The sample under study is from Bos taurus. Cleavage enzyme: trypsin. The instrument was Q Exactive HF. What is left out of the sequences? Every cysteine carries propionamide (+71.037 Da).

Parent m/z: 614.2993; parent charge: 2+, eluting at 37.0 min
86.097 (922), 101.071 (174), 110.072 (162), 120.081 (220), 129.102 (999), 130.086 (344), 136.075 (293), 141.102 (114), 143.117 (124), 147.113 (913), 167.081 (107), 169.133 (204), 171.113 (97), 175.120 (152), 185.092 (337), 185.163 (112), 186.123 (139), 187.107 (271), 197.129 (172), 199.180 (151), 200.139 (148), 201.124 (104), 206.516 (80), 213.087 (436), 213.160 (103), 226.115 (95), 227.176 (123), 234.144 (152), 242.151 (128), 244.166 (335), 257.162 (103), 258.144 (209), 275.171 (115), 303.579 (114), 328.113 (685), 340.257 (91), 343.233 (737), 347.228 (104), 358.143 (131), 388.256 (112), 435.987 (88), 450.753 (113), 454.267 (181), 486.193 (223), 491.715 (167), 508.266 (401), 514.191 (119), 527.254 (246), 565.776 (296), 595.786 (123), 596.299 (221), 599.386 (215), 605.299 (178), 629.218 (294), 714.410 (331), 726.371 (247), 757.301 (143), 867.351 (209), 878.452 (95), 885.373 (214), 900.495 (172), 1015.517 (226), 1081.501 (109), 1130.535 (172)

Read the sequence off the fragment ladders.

The precursor's neutral mass is 1226.584 Da, given m/z 614.2993 and charge 2+.

y series read C-terminus first; origin at water plus a proton (19.018):
y1 147.113: +128.095 = K
y3 343.233: +196.120 = a gap that could be P + V
y5 599.386: +256.153 = a gap that could be K + Q
y6 714.410: +115.024 = D
y7 900.495: +186.085 = W
y8 1015.517: +115.022 = D
y9 1130.535: +115.018 = D
Spacing between the final y ion and MH+: 97.06 = P

b series, N-terminal residue first, counted from a proton (1.007):
b2 213.087: +212.080 = a gap that could be D + P
b3 328.113: +115.026 = D
b4 514.191: +186.078 = W
b5 629.218: +115.027 = D
b7 885.373: +256.155 = a gap that could be K + Q
b9 1081.501: +196.128 = a gap that could be P + V
From the last b ion to the whole peptide (MH+, less water): 128.08 = K

These steps get as far as PDDWD[256.155 Da][196.128 Da]K, leaving the gaps open.

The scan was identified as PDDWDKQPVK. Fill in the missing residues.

KQ weighs 256.154, for the gap of 256.155.
PV weighs 196.121, for the gap of 196.128.
Whole peptide: calculated 1226.593 Da, measured 1226.584.

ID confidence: 0.90
Fragment assignments: 101.071 (imm. Q) | 129.102 (y1-18) | 130.086 (y1-17) | 147.113 (y1) | 169.133 (PV-28 internal) | 185.092 (a2) | 197.129 (PV internal) | 213.087 (b2) | 257.162 (KQ internal) | 328.113 (b3) | 343.233 (y3) | 450.753 (y7(2+)) | 454.267 (y4-17) | 491.715 (b8(2+)) | 508.266 (y8(2+)) | 514.191 (b4) | 565.776 (y9(2+)) | 599.386 (y5) | 605.299 (prec-18(2+)) | 629.218 (b5) | 714.410 (y6) | 885.373 (b7) | 900.495 (y7) | 1015.517 (y8) | 1081.501 (b9) | 1130.535 (y9)